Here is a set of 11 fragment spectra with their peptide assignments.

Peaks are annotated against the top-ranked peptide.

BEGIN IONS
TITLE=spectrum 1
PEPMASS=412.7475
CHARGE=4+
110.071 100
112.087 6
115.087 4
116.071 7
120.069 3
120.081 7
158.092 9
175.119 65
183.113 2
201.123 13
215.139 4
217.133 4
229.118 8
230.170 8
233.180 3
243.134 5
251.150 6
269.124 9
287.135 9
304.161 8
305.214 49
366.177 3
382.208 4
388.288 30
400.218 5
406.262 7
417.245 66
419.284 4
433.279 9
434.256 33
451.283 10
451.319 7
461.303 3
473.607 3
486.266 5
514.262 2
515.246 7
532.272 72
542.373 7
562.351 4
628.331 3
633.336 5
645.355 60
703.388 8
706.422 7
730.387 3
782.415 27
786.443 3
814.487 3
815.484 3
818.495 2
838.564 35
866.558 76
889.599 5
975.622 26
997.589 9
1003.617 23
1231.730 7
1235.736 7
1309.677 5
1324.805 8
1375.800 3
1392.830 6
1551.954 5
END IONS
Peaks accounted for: 110.071 = H immonium, 112.087 = R-NH3 immonium, 158.092 = y1-NH3+, 175.119 = y1+, 201.123 = LD-CO internal, 215.139 = LE-CO internal, 229.118 = LD internal, 243.134 = LE internal, 251.150 = HL internal, 287.135 = y2-NH3+, 304.161 = y2+, 305.214 = whole tag, 366.177 = HLD internal, 400.218 = y3-NH3+, 406.262 = a1+, 417.245 = y3+, 434.256 = b1+, 514.262 = y4-H2O+, 515.246 = y4-NH3+, 532.272 = y4+, 628.331 = y5-NH3+, 645.355 = y5+, 782.415 = y6+, 838.564 = a2+, 866.558 = b2+, 975.622 = a3+, 1003.617 = b3+, 1231.730 = b5+
Candidate: [+304.2071]-EK[+304.2071]HLDLER (99%)
Calculated monoisotopic mass: 1646.9601 Da | Matched intensity: 77% | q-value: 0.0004 | Taxon: Mus musculus | Observed mass: 1646.961 Da

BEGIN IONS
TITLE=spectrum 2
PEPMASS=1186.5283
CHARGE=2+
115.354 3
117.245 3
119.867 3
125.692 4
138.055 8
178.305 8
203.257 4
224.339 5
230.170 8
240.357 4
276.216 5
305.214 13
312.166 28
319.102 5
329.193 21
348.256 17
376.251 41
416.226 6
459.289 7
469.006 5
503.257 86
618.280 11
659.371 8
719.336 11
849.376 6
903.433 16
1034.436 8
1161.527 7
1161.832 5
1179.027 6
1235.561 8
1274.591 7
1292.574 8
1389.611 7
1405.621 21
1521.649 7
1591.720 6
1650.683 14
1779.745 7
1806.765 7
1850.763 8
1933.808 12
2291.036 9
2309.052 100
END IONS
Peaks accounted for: 305.214 = whole tag, 312.166 = y3-NH3+, 329.193 = y3+, 348.256 = a1+, 376.251 = b1+, 416.226 = y4+, 459.289 = b2-CH4SO+, 503.257 = y5+, 618.280 = y6+, 659.371 = b4-CH4SO+, 719.336 = y7+, 903.433 = b6-CH4SO+, 1034.436 = y10+, 1161.527 = b9-CH4SO+, 1405.621 = y14+
Candidate: [+304.2071]-AM[+15.9949]AEEDNGSIGEETDSSPGR (90%)
Calculated monoisotopic mass: 2371.0406 Da | Matched intensity: 52% | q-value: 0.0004 | Taxon: Mus musculus | Observed mass: 2371.042 Da

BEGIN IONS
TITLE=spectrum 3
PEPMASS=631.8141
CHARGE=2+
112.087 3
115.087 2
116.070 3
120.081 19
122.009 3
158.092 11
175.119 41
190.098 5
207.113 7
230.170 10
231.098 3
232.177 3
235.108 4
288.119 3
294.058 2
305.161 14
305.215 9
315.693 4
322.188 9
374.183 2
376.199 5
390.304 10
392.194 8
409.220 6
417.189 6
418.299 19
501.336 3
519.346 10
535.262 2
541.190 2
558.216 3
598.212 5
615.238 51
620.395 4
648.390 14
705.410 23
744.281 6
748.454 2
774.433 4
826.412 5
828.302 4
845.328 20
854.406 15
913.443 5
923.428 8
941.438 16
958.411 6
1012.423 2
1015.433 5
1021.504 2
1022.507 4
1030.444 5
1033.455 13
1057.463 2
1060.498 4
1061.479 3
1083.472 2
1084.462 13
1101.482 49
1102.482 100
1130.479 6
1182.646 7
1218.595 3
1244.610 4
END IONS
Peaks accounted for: 112.087 = R-NH3 immonium, 120.081 = F immonium, 158.092 = y1-NH3+, 175.119 = y1+, 207.113 = SF-CO internal, 231.098 = TE internal, 235.108 = SF internal, 288.119 = TEG internal, 294.058 = GC[+45.9877]S internal, 305.161 = y2-NH3+, 305.215 = whole tag, 322.188 = y2+, 390.304 = a1+, 392.194 = y3-NH3+, 409.220 = y3+, 418.299 = b1+, 501.336 = b2-H2O+, 519.346 = b2+, 541.190 = y4-NH3+, 558.216 = y4+, 598.212 = y5-NH3+, 615.238 = y5+, 620.395 = a3+, 648.390 = b3+, 705.410 = b4+, 744.281 = y6+, 826.412 = a5+, 828.302 = y7-NH3+, 845.328 = y7+, 854.406 = b5+, 913.443 = a6+, 923.428 = b6-H2O+, 941.438 = b6+
Candidate: [+304.2071]-LTEGC[+45.9877]SFR (90%)
Observed mass: 1261.614 Da

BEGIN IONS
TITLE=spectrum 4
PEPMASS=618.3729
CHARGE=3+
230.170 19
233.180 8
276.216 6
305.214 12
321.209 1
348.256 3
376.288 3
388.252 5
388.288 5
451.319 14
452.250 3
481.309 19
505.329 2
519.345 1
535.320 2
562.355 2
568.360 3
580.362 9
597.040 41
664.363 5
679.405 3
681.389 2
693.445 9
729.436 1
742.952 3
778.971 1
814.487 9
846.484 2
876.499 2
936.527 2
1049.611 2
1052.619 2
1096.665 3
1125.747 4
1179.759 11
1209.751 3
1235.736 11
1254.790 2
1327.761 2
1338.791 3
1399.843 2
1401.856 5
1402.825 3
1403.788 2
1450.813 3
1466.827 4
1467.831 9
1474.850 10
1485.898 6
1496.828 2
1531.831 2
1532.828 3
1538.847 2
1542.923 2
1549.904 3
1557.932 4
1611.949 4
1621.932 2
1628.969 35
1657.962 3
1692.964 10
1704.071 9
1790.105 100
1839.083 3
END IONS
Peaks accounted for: 305.214 = whole tag, 451.319 = y1+, 452.250 = b1+, 535.320 = b2-CH4SO+, 562.355 = y2-H2O+, 580.362 = y2+, 597.040 = precursor-CH4SO+++, 664.363 = b3-CH4SO+, 693.445 = y3+, 1096.665 = b4-CH4SO+, 1125.747 = y4+, 1209.751 = b5-CH4SO+, 1254.790 = y5+, 1338.791 = b6-CH4SO+, 1401.856 = y6+
Candidate: [+304.2071]-M[+15.9949]FEK[+304.2071]LEK[+304.2071] (90%)
Calculated monoisotopic mass: 1852.0950 Da | Matched intensity: 25% | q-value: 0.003 | Taxon: Mus musculus | Observed mass: 1852.097 Da

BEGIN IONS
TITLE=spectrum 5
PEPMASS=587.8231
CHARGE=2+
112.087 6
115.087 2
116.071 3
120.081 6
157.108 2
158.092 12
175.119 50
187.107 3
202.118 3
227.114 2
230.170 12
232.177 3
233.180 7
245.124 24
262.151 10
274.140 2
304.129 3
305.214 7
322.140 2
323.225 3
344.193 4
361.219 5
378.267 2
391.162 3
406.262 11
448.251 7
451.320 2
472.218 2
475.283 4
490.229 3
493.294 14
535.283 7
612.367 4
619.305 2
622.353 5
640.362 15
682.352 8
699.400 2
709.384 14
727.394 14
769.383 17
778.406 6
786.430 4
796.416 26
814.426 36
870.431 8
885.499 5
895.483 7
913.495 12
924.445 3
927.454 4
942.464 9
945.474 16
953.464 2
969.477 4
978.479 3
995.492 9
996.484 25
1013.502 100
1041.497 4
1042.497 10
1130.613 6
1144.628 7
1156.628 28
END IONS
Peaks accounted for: 112.087 = R-NH3 immonium, 120.081 = F immonium, 157.108 = y1-H2O+, 158.092 = y1-NH3+, 175.119 = y1+, 187.107 = SV internal, 245.124 = y2-NH3+, 262.151 = y2+, 274.140 = SSV internal, 304.129 = SFS-H2O internal, 305.214 = whole tag, 322.140 = SFS internal, 344.193 = y3-NH3+, 361.219 = y3+, 378.267 = a1+, 406.262 = b1+, 448.251 = y4+, 475.283 = b2-H2O+, 493.294 = b2+, 535.283 = y5+, 612.367 = a3+, 622.353 = b3-H2O+, 640.362 = b3+, 682.352 = y6+, 699.400 = a4+, 709.384 = b4-H2O+, 727.394 = b4+, 769.383 = y7+, 786.430 = a5+, 796.416 = b5-H2O+, 814.426 = b5+, 885.499 = a6+, 895.483 = b6-H2O+, 913.495 = b6+
Candidate: [+304.2071]-TSFSSVSR (99%)
Calculated monoisotopic mass: 1173.6314 Da | Matched intensity: 55% | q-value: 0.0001 | Taxon: Mus musculus | Observed mass: 1173.632 Da

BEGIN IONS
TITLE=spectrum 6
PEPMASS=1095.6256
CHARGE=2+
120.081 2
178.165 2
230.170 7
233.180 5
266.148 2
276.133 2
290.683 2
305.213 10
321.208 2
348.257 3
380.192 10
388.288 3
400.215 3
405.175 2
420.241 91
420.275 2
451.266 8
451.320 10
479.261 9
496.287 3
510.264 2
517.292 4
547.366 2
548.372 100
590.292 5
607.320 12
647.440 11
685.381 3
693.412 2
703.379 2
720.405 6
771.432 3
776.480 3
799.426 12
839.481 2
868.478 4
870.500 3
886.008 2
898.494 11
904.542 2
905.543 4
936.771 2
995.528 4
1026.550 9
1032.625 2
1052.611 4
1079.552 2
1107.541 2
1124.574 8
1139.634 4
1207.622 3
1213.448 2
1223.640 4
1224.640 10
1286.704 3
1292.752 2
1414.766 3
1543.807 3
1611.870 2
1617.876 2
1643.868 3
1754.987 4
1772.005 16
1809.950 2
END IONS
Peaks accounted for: 120.081 = F immonium, 266.148 = PPA internal, 276.133 = FQ internal, 305.213 = whole tag, 380.192 = PPAN internal, 405.175 = FQE internal, 420.241 = b1+, 451.320 = y1+, 479.261 = PPANV internal, 510.264 = PANVQ internal, 517.292 = b2+, 548.372 = y2+, 607.320 = PPANVQ internal, 647.440 = y3+, 685.381 = b4+, 771.432 = a5+, 776.480 = y4+, 799.426 = b5+, 870.500 = a6+, 886.008 = y13++, 898.494 = b6+, 904.542 = y5+, 1026.550 = b7+, 1139.634 = b8+, 1286.704 = b9+, 1292.752 = y8+, 1414.766 = b10+, 1543.807 = b11+
Candidate: [+304.2071]-DPPANVQLFQEVPK[+304.2071] (99%)
Calculated monoisotopic mass: 2189.2341 Da | Matched intensity: 71% | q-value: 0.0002 | Taxon: Mus musculus | Observed mass: 2189.237 Da

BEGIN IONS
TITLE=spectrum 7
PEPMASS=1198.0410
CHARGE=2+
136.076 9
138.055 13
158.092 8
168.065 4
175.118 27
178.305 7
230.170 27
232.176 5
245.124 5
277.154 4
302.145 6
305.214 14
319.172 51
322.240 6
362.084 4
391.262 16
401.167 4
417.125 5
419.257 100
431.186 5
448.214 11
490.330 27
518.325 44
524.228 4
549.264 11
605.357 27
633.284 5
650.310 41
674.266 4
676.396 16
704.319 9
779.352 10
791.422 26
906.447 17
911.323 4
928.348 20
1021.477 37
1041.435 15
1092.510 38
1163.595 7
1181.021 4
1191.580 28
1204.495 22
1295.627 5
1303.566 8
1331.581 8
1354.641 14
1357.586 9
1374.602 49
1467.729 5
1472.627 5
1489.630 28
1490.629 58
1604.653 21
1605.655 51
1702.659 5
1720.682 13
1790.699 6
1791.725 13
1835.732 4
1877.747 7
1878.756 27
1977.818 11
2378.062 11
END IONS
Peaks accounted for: 136.076 = Y immonium, 158.092 = y1-NH3+, 175.118 = y1+, 245.124 = y2-NH3+, 277.154 = YI internal, 302.145 = y3-NH3+, 305.214 = whole tag, 319.172 = y3+, 391.262 = a1+, 401.167 = DDAV internal, 417.125 = ADDD internal, 419.257 = b1+, 431.186 = y4-NH3+, 448.214 = y4+, 490.330 = a2+, 518.325 = b2+, 549.264 = y5+, 605.357 = b3+, 633.284 = y6-NH3+, 650.310 = y6+, 676.396 = b4+, 779.352 = y7+, 791.422 = b5+, 906.447 = b6+, 911.323 = y8-NH3+, 928.348 = y8+, 1021.477 = b7+, 1041.435 = y9+, 1092.510 = b8+, 1191.580 = b9+, 1204.495 = y10+, 1303.566 = y11+, 1354.641 = b10+, 1357.586 = y12-NH3+, 1374.602 = y12+, 1467.729 = b11+, 1489.630 = y13+, 1604.653 = y14+, 1702.659 = y15-NH3+, 1877.747 = y17+
Candidate: [+304.2071]-NVSADDDAVYIC[+45.9877]ETTEGSR (90%)
Taxon: Mus musculus | Observed mass: 2394.067 Da

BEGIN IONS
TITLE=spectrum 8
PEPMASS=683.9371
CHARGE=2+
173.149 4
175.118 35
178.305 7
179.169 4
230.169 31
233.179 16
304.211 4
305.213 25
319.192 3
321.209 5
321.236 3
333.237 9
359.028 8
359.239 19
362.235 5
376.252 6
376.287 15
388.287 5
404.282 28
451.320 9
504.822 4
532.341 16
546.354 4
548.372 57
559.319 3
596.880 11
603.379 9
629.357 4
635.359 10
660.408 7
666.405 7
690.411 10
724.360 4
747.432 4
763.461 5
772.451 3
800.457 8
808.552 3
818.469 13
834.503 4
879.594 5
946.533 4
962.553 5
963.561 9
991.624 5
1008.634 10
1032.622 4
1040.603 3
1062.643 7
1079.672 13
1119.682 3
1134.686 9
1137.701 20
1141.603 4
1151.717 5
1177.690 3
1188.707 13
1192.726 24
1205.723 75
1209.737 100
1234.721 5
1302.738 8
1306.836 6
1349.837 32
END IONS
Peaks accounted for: 175.118 = y1+, 305.213 = whole tag, 359.239 = y3+, 376.252 = b1+, 504.822 = b4++, 559.319 = y5+, 596.880 = b6++, 808.552 = b2+, 879.594 = b3+, 991.624 = y6+, 1008.634 = b4+, 1062.643 = b5-NH3+, 1079.672 = b5+
Candidate: [+304.2071]-AK[+304.2071]AEAIR (95%)
Calculated monoisotopic mass: 1365.8589 Da | Matched intensity: 18% | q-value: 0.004 | Taxon: Mus musculus | Observed mass: 1365.860 Da

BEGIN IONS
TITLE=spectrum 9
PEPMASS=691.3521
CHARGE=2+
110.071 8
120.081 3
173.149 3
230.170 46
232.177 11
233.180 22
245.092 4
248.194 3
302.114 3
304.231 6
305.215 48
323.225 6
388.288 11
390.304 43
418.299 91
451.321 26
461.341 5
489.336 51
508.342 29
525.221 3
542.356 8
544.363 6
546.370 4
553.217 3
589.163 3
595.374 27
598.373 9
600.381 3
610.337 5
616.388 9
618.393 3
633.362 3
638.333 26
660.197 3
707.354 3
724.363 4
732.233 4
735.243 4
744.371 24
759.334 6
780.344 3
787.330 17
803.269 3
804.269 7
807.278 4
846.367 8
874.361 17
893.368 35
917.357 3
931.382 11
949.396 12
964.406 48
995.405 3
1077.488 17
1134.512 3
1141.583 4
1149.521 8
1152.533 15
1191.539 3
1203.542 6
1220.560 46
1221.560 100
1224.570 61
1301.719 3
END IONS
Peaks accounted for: 305.215 = whole tag, 390.304 = a1+, 418.299 = b1+, 451.321 = y1+, 461.341 = a2+, 489.336 = b2+, 508.342 = y2+, 595.374 = y3+, 610.337 = a3+, 638.333 = b3+, 744.371 = y4+, 759.334 = a4+, 787.330 = b4+, 846.367 = a5+, 874.361 = b5+, 893.368 = y5+, 931.382 = b6+, 964.406 = y6+
Candidate: [+304.2071]-LAC[+45.9877]C[+45.9877]SGK[+304.2071] (90%)
Taxon: Mus musculus | Observed mass: 1380.690 Da

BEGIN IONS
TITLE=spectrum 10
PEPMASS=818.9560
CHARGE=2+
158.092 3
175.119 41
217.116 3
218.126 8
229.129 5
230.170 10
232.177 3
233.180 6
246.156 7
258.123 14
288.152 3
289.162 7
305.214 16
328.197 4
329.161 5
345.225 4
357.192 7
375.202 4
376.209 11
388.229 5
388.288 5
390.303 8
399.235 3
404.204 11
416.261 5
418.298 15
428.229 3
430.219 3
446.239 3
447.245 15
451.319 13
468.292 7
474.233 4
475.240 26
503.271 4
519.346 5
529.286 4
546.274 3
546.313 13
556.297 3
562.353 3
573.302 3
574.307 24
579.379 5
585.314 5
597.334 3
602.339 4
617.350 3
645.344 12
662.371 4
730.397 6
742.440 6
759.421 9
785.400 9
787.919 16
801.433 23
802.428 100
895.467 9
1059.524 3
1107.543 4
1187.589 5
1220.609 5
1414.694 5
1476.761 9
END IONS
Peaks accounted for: 305.214 = whole tag, 390.303 = a1+, 418.298 = b1+, 451.319 = y1+, 519.346 = b2+, 562.353 = y2-NH3+, 579.379 = y2+, 742.440 = y3+, 895.467 = b6+
Candidate: [+304.2071]-ITSSSDYQK[+304.2071] (90%)
Calculated monoisotopic mass: 1635.8965 Da | Matched intensity: 13% | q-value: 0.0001 | Observed mass: 1635.897 Da

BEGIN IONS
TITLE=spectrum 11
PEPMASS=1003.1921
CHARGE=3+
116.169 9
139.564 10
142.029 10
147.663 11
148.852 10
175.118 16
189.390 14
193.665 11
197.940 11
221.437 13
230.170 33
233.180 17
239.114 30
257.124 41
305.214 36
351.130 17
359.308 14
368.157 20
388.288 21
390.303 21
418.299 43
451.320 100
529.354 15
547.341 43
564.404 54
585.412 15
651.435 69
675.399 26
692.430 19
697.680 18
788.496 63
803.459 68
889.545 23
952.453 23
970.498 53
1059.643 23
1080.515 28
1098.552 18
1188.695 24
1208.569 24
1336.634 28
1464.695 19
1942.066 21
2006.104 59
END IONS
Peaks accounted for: 239.114 = TH internal, 257.124 = QQ internal, 305.214 = whole tag, 390.303 = a1+, 418.299 = b1+, 451.320 = y1+, 547.341 = b2+, 564.404 = y2+, 651.435 = y3+, 675.399 = b3+, 788.496 = y4+, 803.459 = b4+, 889.545 = y5+, 952.453 = b5+, 1059.643 = y7+, 1080.515 = b6+, 1188.695 = y8+, 1208.569 = b7+, 1336.634 = b8+, 1464.695 = b9+
Candidate: [+304.2071]-LEQQC[+45.9877]QQQQQQVEGLTHSLK[+304.2071] (90%)
Taxon: Mus musculus | Observed mass: 3006.554 Da

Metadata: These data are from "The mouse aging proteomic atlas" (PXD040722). The sample originates from Mus musculus. Digested with trypsin. Measurements were performed with Orbitrap Fusion Lumos as the instrument.